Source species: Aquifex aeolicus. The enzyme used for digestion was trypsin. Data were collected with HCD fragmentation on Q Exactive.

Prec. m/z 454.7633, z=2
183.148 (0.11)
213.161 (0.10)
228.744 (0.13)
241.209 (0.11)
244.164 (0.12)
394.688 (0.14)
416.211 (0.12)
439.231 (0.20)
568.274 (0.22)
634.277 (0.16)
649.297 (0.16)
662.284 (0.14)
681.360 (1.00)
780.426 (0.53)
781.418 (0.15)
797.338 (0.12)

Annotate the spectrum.
439.23: y3 +YTR | 568.27: y4 +E | 681.36: y5 +L | 780.43: y6 +V | 213.16: int VL

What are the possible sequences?
KVLEYTR - near certain, 99%

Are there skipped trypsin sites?
Cleavage did not occur after K1; the total is 1.